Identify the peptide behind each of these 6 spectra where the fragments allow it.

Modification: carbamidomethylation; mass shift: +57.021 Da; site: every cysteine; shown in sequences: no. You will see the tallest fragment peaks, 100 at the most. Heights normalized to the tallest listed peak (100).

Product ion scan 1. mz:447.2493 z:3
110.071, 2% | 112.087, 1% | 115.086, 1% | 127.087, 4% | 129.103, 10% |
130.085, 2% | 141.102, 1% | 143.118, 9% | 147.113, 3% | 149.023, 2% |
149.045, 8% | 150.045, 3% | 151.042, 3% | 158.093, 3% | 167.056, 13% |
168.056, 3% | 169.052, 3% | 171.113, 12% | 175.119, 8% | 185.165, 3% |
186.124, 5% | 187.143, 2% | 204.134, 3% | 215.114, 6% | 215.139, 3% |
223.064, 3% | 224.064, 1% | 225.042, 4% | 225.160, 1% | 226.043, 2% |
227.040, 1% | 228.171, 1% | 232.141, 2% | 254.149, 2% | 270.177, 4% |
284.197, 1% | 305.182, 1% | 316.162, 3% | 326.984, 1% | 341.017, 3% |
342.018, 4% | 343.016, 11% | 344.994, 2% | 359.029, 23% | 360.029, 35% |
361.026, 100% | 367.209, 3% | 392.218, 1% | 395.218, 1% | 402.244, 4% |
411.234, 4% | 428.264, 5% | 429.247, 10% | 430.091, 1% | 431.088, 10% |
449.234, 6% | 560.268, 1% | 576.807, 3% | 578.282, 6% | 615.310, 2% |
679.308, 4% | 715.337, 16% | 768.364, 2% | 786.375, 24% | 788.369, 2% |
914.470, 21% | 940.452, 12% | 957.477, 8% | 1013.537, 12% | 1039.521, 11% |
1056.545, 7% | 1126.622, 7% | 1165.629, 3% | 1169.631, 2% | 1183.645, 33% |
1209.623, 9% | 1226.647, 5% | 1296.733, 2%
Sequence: LGLVK(+43.01)AHEGSTGK
Chance of being right: 90%
Mods: carbamylation on K5; Mass error: +0.4 ppm; Bond coverage: 12 of 12; Residues whose order the peaks leave open: none
Peak assignments: 786.375 y8 | 715.337 y7 | 940.452 y9-NH3 | 171.113 b2 | 1039.521 y10-NH3 | 129.103 y1-H2O | 1209.623 y12-NH3 | 143.118 a2 | 957.477 y9 | 1056.545 y10 | 449.234 y5 | 578.282 y6 | 186.124 y2-H2O | 1226.647 y12 | 204.134 y2 | 147.113 y1 | 576.807 y11-NH3^2 | 130.085 y1-NH3 | 110.071 imm H | 768.364 y8-H2O | 1169.631 y11 | 284.197 b3 | 392.218 y4 | 305.182 y3 | 560.268 y6-H2O

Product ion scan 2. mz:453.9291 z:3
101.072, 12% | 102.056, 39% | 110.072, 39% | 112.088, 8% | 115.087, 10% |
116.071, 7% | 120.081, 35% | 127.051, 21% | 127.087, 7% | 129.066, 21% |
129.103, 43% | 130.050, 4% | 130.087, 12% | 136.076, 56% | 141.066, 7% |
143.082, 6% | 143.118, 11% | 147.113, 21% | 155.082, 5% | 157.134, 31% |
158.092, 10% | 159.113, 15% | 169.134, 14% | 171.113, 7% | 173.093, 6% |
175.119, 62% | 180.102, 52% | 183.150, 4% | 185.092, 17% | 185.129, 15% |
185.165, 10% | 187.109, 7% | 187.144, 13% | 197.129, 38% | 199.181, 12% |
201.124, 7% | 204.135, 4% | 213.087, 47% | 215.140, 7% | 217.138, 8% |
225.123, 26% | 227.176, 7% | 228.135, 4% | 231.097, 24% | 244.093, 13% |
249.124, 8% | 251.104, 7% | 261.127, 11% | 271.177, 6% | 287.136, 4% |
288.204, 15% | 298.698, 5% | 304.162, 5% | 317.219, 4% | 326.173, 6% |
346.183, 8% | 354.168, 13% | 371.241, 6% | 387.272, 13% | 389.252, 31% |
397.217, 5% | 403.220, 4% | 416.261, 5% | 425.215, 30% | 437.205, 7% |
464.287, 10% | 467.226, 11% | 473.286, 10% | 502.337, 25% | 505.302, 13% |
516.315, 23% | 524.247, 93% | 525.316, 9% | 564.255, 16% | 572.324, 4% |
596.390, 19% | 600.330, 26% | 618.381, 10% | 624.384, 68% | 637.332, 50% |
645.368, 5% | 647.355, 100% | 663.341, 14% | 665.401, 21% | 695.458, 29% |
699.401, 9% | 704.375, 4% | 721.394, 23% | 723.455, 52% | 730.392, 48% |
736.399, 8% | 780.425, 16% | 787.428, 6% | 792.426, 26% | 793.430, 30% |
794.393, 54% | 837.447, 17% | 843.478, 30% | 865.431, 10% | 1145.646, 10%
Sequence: TLRPGVVIGYER
Chance of being right: 50%
Competing matches: TIRPGVVIGYER, probability 50%
Peak assignments (best match): 524.247 y4 | 624.384 b6 | 175.119 y1 | 136.076 imm Y | 723.455 b7 | 637.332 y5 | 102.056 imm E | 197.129 b2-H2O | 695.458 a7 | 596.390 a6 | 187.144 a2 | 467.226 y3 | 1145.646 y10 | 158.092 y1-NH3 | 525.316 b5 | 112.088 imm R-NH3 | 736.399 y6 | 215.140 b2 | 371.241 b3 | 304.162 y2 | 287.136 y2-NH3

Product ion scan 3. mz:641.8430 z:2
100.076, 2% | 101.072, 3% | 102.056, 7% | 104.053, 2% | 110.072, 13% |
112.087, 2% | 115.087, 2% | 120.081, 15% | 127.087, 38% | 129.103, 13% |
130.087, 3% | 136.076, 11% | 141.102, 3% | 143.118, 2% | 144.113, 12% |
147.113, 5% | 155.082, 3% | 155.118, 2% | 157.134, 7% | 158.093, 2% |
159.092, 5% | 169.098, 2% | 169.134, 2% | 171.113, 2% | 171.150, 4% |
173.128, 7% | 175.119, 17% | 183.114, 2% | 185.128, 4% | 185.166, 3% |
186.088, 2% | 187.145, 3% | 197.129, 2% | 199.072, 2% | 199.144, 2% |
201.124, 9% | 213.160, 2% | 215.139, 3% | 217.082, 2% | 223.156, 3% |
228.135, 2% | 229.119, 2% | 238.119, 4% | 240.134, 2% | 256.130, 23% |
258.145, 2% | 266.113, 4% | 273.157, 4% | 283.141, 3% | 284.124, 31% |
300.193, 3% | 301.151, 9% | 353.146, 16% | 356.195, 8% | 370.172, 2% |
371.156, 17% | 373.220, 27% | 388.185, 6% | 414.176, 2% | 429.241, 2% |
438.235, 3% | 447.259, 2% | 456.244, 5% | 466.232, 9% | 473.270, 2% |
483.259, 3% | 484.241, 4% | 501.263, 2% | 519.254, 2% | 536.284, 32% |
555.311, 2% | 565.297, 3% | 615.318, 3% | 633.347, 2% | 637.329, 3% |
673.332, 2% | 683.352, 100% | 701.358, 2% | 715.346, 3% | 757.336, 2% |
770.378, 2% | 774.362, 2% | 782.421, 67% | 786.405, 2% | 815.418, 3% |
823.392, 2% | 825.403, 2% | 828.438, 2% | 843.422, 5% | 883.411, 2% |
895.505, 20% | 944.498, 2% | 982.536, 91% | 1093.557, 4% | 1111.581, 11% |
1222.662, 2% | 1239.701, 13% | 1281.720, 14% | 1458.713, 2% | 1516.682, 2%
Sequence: K(+43.01)ESLVFYPTR
Chance of being right: 80%
Competing matches: (+43.01)-KESLVFYPTR, probability 10%
Peak assignments (best match): 683.352 y5 | 982.536 y8 | 782.421 y6 | 536.284 y4 | 284.124 b2-NH3 | 373.220 y3 | 895.505 y7 | 175.119 y1 | 371.156 b3-NH3 | 120.081 imm F | 144.113 a1 | 1111.581 y9 | 136.076 imm Y | 301.151 b2 | 201.124 int. SL | 356.195 y3-NH3 | 102.056 imm E | 173.128 int. SL-CO | 388.185 b3 | 484.241 b4-NH3 | 273.157 a2 | 300.193 int. SLV | 185.166 int. LV-CO | 283.141 b2-H2O | 483.259 b4-H2O | 370.172 b3-H2O | 501.263 b4 | 199.072 int. ES-H2O | 519.254 y4-NH3 | 183.114 int. SL-H2O | 158.093 y1-NH3 | 213.160 int. LV | 447.259 int. SLVF | 112.087 imm R-NH3 | 217.082 int. ES | 473.270 a4

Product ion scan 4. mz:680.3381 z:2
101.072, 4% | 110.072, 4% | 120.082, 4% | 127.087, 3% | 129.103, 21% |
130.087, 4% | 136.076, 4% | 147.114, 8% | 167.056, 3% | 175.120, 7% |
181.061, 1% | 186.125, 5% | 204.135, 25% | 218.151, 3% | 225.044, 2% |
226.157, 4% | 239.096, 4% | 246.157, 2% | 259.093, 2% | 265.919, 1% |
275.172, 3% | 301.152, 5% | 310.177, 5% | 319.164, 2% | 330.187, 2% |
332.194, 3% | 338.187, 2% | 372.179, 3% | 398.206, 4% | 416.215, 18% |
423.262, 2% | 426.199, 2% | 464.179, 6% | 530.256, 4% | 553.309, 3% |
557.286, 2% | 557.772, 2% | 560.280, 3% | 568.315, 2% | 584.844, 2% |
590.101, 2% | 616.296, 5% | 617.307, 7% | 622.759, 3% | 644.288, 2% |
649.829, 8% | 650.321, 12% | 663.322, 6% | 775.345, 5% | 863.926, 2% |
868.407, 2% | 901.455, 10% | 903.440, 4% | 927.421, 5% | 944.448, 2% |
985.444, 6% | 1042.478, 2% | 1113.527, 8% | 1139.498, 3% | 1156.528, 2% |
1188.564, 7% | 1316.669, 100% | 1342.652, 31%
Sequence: K(+43.01)GDLKNMNPDGK
Chance of being right: 70%
Competing matches: KGDLK(+43.01)NMNPDGK, probability 10%; something else, probability 20%
Peak assignments (best match): 204.135 y2 | 129.103 y1-H2O | 416.215 y4 | 1113.527 y10-H2O | 147.114 y1 | 1188.564 y11 | 927.421 b8-NH3 | 301.152 y3-H2O | 186.125 y2-H2O | 775.345 y7 | 530.256 y5 | 903.440 y8 | 398.206 y4-H2O | 130.087 y1-NH3 | 1139.498 b10-NH3 | 557.772 y10-NH3^2 | 1156.528 b10 | 944.448 b8 | 319.164 y3 | 568.315 b5-NH3

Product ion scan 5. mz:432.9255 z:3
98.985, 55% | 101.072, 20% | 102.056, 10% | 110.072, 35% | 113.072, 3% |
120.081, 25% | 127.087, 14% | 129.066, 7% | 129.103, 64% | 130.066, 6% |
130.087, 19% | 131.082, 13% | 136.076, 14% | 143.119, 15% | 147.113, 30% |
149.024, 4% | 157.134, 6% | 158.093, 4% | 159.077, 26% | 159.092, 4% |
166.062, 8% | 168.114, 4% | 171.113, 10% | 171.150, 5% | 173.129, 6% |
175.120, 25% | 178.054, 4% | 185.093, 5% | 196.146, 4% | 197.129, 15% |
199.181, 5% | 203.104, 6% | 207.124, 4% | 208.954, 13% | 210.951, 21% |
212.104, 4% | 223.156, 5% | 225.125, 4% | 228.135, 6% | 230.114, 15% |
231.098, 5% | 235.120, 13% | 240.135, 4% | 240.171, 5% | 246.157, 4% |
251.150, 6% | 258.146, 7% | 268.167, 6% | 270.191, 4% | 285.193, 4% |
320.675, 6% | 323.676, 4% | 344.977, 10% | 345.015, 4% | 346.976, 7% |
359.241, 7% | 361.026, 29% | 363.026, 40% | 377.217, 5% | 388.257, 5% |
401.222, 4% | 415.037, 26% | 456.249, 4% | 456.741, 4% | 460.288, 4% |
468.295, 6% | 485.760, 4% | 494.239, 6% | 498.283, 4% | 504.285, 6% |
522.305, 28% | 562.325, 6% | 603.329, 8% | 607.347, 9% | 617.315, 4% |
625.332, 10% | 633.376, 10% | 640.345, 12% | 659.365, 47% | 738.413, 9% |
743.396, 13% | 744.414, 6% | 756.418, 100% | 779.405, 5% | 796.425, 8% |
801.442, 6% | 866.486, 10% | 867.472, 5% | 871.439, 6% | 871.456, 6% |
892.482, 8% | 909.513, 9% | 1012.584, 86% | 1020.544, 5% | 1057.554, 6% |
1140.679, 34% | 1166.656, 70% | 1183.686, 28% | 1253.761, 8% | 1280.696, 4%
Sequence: IK(+43.01)LRPEELQK
Chance of being right: 85%
Competing matches: something else, probability 15%
Mods: carbamylation on K2; Mass error: -1.1 ppm; Bond coverage: 6 of 9; Residues whose order the peaks leave open: L3-R4, L8-Q9
Peak assignments: 1012.584 y8 | 1166.656 y9-NH3 | 129.103 y1-H2O | 147.113 y1 | 1183.686 y9 | 101.072 imm Q | 130.087 y1-NH3 | 743.396 y6 | 102.056 imm E | 909.513 b7 | 258.146 y2-NH3 | 268.167 b2-NH3 | 388.257 y3 | 323.676 y5^2 | 498.283 y8-NH3^2 | 285.193 b2

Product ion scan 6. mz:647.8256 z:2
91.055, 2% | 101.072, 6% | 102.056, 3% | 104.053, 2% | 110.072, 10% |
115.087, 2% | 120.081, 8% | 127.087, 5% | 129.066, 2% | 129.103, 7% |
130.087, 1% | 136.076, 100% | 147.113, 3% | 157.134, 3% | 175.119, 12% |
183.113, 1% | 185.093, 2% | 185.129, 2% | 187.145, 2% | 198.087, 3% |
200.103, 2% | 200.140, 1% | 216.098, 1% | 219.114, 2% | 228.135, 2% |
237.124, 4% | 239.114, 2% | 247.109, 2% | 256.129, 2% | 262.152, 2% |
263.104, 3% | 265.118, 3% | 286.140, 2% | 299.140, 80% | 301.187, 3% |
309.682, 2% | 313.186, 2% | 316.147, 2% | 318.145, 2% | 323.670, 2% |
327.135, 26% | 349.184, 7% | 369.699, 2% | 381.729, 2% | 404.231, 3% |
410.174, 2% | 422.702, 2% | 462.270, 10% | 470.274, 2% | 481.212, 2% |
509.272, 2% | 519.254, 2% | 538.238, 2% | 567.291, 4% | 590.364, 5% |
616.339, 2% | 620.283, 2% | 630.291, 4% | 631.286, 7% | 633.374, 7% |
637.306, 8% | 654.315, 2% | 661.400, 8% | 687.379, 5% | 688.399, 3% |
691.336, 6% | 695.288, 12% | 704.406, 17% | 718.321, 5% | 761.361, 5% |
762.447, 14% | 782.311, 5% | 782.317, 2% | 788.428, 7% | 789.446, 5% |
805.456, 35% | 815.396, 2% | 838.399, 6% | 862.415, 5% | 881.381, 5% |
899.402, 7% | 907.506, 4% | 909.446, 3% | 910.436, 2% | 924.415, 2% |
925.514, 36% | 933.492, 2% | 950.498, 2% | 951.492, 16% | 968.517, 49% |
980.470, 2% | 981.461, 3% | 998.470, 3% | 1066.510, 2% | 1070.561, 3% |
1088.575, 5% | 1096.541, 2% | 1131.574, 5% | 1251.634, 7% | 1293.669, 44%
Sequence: YYYTAK(+43.01)LSSR
Chance of being right: 90%
Mods: carbamylation on K6; Mass error: +1.0 ppm; Bond coverage: 9 of 9; Residues whose order the peaks leave open: none
Peak assignments: 136.076 imm Y | 299.140 a2 | 968.517 y8 | 805.456 y7 | 327.135 b2 | 704.406 y6 | 951.492 y8-NH3 | 175.119 y1 | 462.270 y4 | 633.374 y5 | 788.428 y7-NH3 | 349.184 y3 | 1131.574 y9 | 687.379 y6-NH3 | 237.124 int. YT-CO | 265.118 int. YT | 616.339 y5-NH3 | 262.152 y2 | 247.109 int. YT-H2O

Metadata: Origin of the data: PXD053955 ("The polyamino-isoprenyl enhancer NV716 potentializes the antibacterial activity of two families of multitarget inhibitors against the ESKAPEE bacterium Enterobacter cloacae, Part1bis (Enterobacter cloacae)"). Biological source: Enterobacter cloacae. The peptides come from proteins digested with trypsin. MS/MS acquired on Q Exactive Plus. The software merged each recognised isotope cluster into one peak at charge 1.